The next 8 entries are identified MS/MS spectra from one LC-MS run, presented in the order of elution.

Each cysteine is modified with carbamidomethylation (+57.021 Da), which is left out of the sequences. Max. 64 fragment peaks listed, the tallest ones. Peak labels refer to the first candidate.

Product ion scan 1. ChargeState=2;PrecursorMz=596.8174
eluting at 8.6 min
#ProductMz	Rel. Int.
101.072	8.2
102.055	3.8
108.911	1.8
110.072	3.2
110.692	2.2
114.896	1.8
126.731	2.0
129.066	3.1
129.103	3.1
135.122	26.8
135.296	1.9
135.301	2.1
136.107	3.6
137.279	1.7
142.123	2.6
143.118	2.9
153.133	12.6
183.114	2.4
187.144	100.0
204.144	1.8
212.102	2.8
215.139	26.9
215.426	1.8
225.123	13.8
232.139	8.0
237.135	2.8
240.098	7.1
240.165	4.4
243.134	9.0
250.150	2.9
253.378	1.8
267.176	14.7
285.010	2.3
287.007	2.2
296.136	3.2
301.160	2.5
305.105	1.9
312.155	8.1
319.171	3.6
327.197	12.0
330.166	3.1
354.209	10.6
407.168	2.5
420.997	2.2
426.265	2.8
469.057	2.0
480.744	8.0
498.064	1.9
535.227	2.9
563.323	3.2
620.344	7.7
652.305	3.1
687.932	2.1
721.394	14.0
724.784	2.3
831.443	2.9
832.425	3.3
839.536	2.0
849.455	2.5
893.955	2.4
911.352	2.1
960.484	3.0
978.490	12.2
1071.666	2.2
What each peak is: 153.133 y1 +K[Label:13C(6)]; 240.165 y2 +S; 327.197 y3 +S; 426.265 y4 +V; 563.323 y5 +H; 620.344 y6 +G; 721.394 y7 +T; 849.455 y8 +Q; 978.490 y9 +E; 215.139 b2 +TL; 135.122 y1-H2O; 136.107 y1-NH3; 831.443 y8-H2O; 832.425 y8-NH3; 960.484 y9-H2O; 480.744 y9-H2O++; 187.144 a2; 225.123 internal-LE-H2O; 237.135 internal-HV; 243.134 internal-LE; 296.136 internal-TGH; 101.072 immonium Q; 102.055 immonium E; 110.072 immonium H
Best match: TLEQTGHVSSK[Label:13C(6)] (99%)
Calculated monoisotopic mass: 1191.6191 Da
Precursor mass error: +1.0 ppm

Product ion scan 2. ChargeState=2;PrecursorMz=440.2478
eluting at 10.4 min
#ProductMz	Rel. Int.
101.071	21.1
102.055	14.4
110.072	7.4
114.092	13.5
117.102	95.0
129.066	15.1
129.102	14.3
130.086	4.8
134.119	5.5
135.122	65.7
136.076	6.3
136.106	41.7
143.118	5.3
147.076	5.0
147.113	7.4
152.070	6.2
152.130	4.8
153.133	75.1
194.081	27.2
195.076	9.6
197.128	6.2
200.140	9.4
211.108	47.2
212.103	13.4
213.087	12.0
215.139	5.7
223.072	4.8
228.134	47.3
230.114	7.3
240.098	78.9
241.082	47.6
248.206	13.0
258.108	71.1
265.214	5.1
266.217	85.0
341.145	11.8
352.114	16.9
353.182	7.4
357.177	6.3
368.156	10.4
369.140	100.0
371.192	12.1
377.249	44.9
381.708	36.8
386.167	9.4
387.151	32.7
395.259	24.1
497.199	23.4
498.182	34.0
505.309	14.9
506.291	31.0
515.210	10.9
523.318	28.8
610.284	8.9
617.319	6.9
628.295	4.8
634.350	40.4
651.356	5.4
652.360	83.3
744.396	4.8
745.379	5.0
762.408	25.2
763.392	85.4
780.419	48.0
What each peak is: 153.133 y1 +K[Label:13C(6)]; 266.217 y2 +L; 395.259 y3 +E; 523.318 y4 +Q; 652.360 y5 +E; 780.419 y6 +Q; 228.134 b2 +VQ; 357.177 b3 +E; 135.122 y1-H2O; 136.106 y1-NH3; 248.206 y2-H2O; 377.249 y3-H2O; 505.309 y4-H2O; 506.291 y4-NH3; 634.350 y5-H2O; 762.408 y6-H2O; 763.392 y6-NH3; 381.708 y6-H2O++; 211.108 b2-NH3; 200.140 a2; 230.114 internal-QE-CO; 240.098 internal-QE-H2O; 258.108 internal-QE; 353.182 internal-QEL-H2O; 368.156 internal-QEQ-H2O; 369.140 internal-EQE-H2O; 371.192 internal-QEL; 386.167 internal-QEQ; 387.151 internal-EQE; 515.210 internal-QEQE; 101.071 immonium Q; 102.055 immonium E
Best match: VQEQELK[Label:13C(6)] (99%)
Calculated monoisotopic mass: 878.4805 Da
Precursor mass error: +0.6 ppm

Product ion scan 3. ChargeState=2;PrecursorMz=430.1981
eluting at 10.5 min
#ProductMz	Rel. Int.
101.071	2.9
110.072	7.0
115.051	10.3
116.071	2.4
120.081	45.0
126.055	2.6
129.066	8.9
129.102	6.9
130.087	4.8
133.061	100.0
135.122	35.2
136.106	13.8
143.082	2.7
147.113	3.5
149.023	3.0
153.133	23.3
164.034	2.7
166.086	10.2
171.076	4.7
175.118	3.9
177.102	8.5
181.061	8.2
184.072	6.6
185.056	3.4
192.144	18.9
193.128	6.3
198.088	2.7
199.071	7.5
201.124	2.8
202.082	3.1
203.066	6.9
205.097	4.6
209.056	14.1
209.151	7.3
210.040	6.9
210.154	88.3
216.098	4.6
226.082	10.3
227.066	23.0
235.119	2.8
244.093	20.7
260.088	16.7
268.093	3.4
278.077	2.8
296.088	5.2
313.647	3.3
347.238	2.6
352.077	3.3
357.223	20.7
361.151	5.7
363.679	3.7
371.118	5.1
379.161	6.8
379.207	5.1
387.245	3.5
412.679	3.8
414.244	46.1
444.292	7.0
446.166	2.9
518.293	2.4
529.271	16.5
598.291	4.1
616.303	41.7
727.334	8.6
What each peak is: 153.133 y1 +K[Label:13C(6)]; 210.154 y2 +G; 357.223 y3 +F; 414.244 y4 +G; 529.271 y5 +D; 616.303 y6 +S; 244.093 b2 +DQ; 135.122 y1-H2O; 136.106 y1-NH3; 192.144 y2-H2O; 193.128 y2-NH3; 598.291 y6-H2O; 727.334 y7-NH3; 363.679 y7-H2O++; 226.082 b2-H2O; 227.066 b2-NH3; 216.098 a2; 177.102 internal-GF-CO; 185.056 internal-SD-H2O; 203.066 internal-SD; 205.097 internal-GF; 260.088 internal-SDG; 101.071 immonium Q; 120.081 immonium F
Best match: DQSDGFGK[Label:13C(6)] (99%)
Calculated monoisotopic mass: 858.3815 Da
Precursor mass error: +0.2 ppm

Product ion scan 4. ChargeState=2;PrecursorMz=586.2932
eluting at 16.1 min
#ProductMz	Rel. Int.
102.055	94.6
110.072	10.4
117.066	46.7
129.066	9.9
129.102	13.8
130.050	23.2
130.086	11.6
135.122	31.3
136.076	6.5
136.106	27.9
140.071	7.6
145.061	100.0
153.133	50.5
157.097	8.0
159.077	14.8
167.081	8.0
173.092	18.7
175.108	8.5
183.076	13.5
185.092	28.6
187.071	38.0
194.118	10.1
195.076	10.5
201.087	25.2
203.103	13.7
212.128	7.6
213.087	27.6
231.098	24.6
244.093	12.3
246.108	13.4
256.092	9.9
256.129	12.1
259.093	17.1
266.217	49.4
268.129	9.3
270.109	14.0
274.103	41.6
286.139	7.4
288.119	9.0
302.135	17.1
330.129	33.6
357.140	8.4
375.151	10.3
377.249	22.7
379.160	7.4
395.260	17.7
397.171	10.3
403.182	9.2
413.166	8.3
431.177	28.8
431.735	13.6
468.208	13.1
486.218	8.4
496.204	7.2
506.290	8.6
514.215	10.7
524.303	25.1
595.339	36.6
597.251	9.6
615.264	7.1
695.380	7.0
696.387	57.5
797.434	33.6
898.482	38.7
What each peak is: 153.133 y1 +K[Label:13C(6)]; 266.217 y2 +I; 395.260 y3 +E; 524.303 y4 +E; 595.339 y5 +A; 696.387 y6 +T; 797.434 y7 +T; 898.482 y8 +T; 145.061 b2 +SG; 274.103 b3 +E; 375.151 b4 +T; 135.122 y1-H2O; 136.106 y1-NH3; 377.249 y3-H2O; 506.290 y4-H2O; 256.092 b3-H2O; 357.140 b4-H2O; 117.066 a2; 246.108 a3; 159.077 internal-GE-CO; 173.092 internal-TA; 175.108 internal-TT-CO; 183.076 internal-AE-H2O; 185.092 internal-TT-H2O; 187.071 internal-GE; 201.087 internal-AE; 203.103 internal-TT; 213.087 internal-ET-H2O; 231.098 internal-ET; 259.093 internal-EE; 270.109 internal-GET-H2O; 288.119 internal-GET; 302.135 internal-TAE; 330.129 internal-AEE; 403.182 internal-TTAE; 431.177 internal-TAEE; 102.055 immonium E
Best match: SGETTTAEEIK[Label:13C(6)] (99%)
Calculated monoisotopic mass: 1170.5711 Da
Precursor mass error: +0.6 ppm

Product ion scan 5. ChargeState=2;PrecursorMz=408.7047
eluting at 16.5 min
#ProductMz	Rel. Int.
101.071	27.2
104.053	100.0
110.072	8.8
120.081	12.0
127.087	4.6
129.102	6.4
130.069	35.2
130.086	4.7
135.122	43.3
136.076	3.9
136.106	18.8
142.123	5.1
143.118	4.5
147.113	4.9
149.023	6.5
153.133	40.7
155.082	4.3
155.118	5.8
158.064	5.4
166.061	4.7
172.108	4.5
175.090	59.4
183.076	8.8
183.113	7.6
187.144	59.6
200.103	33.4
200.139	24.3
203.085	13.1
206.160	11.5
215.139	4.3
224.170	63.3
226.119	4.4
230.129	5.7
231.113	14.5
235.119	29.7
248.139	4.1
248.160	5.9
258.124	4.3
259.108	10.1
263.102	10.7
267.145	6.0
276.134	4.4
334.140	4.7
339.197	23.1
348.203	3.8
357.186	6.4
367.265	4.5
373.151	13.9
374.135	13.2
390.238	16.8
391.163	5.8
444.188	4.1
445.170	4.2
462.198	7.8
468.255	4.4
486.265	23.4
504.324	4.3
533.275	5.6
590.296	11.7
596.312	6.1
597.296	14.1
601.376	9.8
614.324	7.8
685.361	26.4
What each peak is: 153.133 y1 +K[Label:13C(6)]; 224.170 y2 +A; 339.197 y3 +D; 486.265 y4 +F; 614.324 y5 +Q; 685.361 y6 +A; 203.085 b2 +MA; 135.122 y1-H2O; 136.106 y1-NH3; 206.160 y2-H2O; 468.255 y4-H2O; 596.312 y5-H2O; 597.296 y5-NH3; 175.090 a2; 172.108 internal-AQ-CO; 200.103 internal-AQ; 248.139 internal-QF-CO; 263.102 internal-FD; 276.134 internal-QF; 334.140 internal-FDA; 391.163 internal-QFD; 462.198 internal-AQFD; 101.071 immonium Q; 104.053 immonium M; 120.081 immonium F
Best match: MAQFDAK[Label:13C(6)] (99%)
Calculated monoisotopic mass: 815.3943 Da
Precursor mass error: +0.7 ppm

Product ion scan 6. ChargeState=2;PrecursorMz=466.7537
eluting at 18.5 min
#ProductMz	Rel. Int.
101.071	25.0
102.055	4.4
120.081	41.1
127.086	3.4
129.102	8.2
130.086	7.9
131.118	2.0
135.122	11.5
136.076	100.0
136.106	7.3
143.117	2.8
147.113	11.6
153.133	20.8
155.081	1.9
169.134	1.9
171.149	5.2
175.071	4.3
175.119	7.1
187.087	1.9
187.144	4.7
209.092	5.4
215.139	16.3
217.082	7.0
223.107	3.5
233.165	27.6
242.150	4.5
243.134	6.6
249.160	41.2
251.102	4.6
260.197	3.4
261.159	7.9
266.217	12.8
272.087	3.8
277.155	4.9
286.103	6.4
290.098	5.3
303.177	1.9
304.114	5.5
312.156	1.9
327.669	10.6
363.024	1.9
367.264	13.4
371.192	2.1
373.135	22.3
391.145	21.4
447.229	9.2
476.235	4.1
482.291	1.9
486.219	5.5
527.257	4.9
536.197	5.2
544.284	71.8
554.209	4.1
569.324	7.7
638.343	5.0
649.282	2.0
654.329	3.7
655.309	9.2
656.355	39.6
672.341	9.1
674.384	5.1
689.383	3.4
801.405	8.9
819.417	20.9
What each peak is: 153.133 y1 +K[Label:13C(6)]; 266.217 y2 +I; 367.264 y3 +T; 482.291 y4 +D; 569.324 y5 +S; 656.355 y6 +S; 819.417 y7 +Y; 277.155 b2 +IY; 135.122 y1-H2O; 136.106 y1-NH3; 638.343 y6-H2O; 801.405 y7-H2O; 649.282 b6-H2O; 249.160 a2; 272.087 internal-SSD-H2O; 286.103 internal-SDT-H2O; 290.098 internal-SSD; 304.114 internal-SDT; 391.145 internal-SSDT; 136.076 immonium Y
Best match: IYSSDTIK[Label:13C(6)] (99%)
Calculated monoisotopic mass: 931.4958 Da
Precursor mass error: -3.2 ppm

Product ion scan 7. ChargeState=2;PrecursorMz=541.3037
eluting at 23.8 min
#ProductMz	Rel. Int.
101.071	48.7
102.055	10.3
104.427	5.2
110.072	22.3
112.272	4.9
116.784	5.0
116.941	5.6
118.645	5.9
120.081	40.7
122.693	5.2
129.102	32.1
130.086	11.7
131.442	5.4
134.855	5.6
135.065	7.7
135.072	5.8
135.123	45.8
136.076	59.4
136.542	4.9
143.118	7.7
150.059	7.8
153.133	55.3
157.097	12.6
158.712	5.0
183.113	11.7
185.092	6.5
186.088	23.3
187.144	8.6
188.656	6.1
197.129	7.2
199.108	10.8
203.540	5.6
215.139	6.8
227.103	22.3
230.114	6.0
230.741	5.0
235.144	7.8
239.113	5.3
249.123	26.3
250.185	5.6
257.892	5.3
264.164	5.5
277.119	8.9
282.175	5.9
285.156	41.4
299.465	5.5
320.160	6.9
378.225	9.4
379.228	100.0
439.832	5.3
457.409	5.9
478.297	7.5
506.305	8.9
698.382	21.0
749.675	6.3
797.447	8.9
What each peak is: 153.133 y1 +K[Label:13C(6)]; 282.175 y2 +E; 379.228 y3 +P; 478.297 y4 +V; 698.382 y6 +GY; 797.447 y7 +V; 157.097 b2 +VG; 285.156 b3 +Q; 135.123 y1-H2O; 264.164 y2-H2O; 129.102 a2; 186.088 internal-GQ; 197.129 internal-VP; 199.108 internal-PE-CO; 227.103 internal-PE; 320.160 internal-VGY; 101.071 immonium Q; 102.055 immonium E; 136.076 immonium Y
Best match: VGQVGYVPEK[Label:13C(6)] (99%)
Calculated monoisotopic mass: 1080.5911 Da
Precursor mass error: +1.6 ppm

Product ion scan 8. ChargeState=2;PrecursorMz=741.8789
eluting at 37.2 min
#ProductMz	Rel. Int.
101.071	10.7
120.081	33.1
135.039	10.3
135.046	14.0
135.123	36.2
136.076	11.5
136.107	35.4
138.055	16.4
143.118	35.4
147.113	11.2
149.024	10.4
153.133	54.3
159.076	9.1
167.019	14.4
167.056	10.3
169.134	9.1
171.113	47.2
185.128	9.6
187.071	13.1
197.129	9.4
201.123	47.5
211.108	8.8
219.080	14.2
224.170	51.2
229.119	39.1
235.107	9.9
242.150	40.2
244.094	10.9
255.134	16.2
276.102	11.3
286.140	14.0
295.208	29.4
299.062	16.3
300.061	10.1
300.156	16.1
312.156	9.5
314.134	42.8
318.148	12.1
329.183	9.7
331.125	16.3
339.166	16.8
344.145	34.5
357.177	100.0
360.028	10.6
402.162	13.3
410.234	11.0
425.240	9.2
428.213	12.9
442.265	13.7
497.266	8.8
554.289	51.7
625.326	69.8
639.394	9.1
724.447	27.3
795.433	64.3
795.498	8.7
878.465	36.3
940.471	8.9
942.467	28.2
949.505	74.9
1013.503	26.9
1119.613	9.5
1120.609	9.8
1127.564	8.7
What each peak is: 153.133 y1 +K[Label:13C(6)]; 224.170 y2 +A; 295.208 y3 +A; 410.234 y4 +D; 497.266 y5 +S; 554.289 y6 +G; 625.326 y7 +A; 795.433 y9 +GI; 942.467 y10 +M[Oxidation]; 1013.503 y11 +A; 187.071 b2 +AD; 300.156 b3 +I; 357.177 b4 +G; 135.123 y1-H2O; 136.107 y1-NH3; 878.465 y10-CH4SO; 949.505 y11-CH4SO; 1119.613 y13-CH4SO; 339.166 b4-H2O; 159.076 a2; 329.183 a4; 242.150 internal-GIA; 276.102 internal-AM[Oxidation]G; 286.140 internal-DIG; 318.148 internal-M[Oxidation]GI; 331.125 internal-AGSD; 1120.609 y13-CH4SO M+1
Best match: ADIGIAM[Oxidation]GIAGSDAAK[Label:13C(6)] (99%)
Calculated monoisotopic mass: 1481.7491 Da
Precursor mass error: -4.0 ppm

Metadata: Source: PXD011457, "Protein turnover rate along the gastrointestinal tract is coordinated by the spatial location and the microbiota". Source species: Mus musculus. The sample: treatment: germ-free. Enzyme: trypsin. Fragmented using HCD.